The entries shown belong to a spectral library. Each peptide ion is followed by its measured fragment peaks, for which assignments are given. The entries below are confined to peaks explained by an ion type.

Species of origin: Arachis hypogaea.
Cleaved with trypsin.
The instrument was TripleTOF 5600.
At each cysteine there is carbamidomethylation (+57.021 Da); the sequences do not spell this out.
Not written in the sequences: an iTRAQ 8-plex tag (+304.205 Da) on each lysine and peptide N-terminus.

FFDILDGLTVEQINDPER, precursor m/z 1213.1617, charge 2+
	384.187 ... 9% y3-NH3
	401.216 ... 100% y3
	424.281 ... 7% a1
	452.280 ... 29% b1
	516.250 ... 5% y4
	571.355 ... 5% a2
	599.356 ... 7% b2
	714.382 ... 51% b3
	743.366 ... 5% y6
	827.466 ... 12% b4
	871.443 ... 8% y7
	940.559 ... 8% b5
	1055.558 ... 15% b6
	1313.696 ... 5% y11
	1370.706 ... 27% y12
	1485.729 ... 8% y13
Estimated probability: 0.99

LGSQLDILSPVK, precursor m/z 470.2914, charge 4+
	451.323 ... 100% y1
	475.320 ... 21% b2
	544.339 ... 15% b3-H2O
	550.377 ... 13% y2
	562.354 ... 12% b3
	647.443 ... 13% y3
	672.411 ... 12% b4-H2O
	690.402 ... 21% b4
	918.507 ... 16% b6
Estimated probability: 0.99

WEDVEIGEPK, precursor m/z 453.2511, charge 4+
	344.147 ... 8% internal-EDV
	451.318 ... 75% y1
	463.296 ... 9% a1
	491.288 ... 19% b1
	548.373 ... 65% y2
	620.330 ... 11% b2
	735.370 ... 100% b3
	834.441 ... 24% b4
Estimated probability: 0.99

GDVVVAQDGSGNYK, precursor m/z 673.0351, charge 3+
	315.129 ... 6% internal-AQD
	362.226 ... 8% b1
	451.313 ... 25% y1
	477.257 ... 75% b2
	548.326 ... 7% a3
	576.322 ... 100% b3
	614.384 ... 11% y2
	647.397 ... 8% a4
	675.397 ... 97% b4
	728.431 ... 5% y3
	774.469 ... 28% b5
	785.431 ... 7% y4
	845.498 ... 9% b6
	872.474 ... 6% y5
	1044.514 ... 5% y7
Estimated probability: 0.99